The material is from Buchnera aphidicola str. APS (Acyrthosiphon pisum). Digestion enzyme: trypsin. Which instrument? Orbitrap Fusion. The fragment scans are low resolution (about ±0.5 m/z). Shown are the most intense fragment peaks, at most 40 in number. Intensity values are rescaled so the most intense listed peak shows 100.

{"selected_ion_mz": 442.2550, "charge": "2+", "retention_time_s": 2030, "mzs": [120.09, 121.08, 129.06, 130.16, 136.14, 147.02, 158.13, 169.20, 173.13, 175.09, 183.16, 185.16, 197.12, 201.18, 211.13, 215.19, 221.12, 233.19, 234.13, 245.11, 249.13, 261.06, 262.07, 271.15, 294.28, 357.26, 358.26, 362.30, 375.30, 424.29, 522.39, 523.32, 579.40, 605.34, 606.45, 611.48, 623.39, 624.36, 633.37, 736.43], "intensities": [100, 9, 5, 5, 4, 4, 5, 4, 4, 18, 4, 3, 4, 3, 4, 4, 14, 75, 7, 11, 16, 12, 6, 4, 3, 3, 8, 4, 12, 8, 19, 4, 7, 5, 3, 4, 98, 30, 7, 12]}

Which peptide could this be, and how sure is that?
FITFISR - confident

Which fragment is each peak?
175.09: y1
375.30: y3
522.39: y4
623.39: y5
736.43: y6
261.06: b2
362.30: b3
158.13: y1-NH3
245.11: y2-NH3
357.26: y3-H2O
358.26: y3-NH3
233.19: a2
523.32: y4 isotope
624.36: y5 isotope

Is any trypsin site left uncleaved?
No missed sites.

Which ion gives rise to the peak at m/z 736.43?
m/z: 736.43 | Ion: y6 | Description: the last 6 residues (ITFISR), charge 1+

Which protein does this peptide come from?
Dihydrolipoyllysine-residue acetyltransferase component of pyruvate dehydrogenase complex (aceF, P57302), residues 380 to 386.

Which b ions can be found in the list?
b2 and b3.